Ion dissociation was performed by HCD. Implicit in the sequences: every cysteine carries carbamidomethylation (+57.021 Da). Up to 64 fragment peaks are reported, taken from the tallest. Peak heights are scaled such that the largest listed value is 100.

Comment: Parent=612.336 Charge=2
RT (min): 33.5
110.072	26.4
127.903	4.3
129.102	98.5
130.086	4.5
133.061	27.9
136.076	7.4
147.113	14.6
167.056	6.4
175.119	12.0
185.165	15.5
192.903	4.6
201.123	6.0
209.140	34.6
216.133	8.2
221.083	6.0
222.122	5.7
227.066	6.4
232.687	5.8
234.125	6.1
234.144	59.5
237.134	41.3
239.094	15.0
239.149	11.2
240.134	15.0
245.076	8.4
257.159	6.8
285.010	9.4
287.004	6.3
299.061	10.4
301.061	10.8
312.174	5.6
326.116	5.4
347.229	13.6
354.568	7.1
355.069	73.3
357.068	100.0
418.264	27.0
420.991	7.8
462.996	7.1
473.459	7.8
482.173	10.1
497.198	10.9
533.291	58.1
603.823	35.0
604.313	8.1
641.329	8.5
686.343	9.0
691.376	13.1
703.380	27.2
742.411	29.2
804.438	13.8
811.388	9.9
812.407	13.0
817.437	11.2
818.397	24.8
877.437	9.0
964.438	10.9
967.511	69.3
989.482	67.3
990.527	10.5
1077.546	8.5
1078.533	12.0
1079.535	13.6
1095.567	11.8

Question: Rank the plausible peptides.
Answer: KQYTGIN(deam)AISK - 99%

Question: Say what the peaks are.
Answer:
129.102  y1-H2O+
130.086  y1-NH3+
136.076  imm(Y)
147.113  y1+
216.133  y2-H2O+
234.144  y2+
239.149  b2-H2O+
240.134  b2-NH3+
257.159  b2+
347.229  y3+
418.264  y4+
533.291  y5+
603.823  precursor-NH3++
691.376  b6+
804.438  y8+
877.437  b8+
967.511  y9+
990.527  b9+
1077.546  b10+
1078.533  y10-NH3+
1079.535  y10-NH3+ isotope
1095.567  y10+

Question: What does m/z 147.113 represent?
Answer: The m/z 147.113 peak is y1+, meaning the last residue (K), charge 1+.

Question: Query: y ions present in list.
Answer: y1, y2, y3, y4, y5, y8, y9 and y10.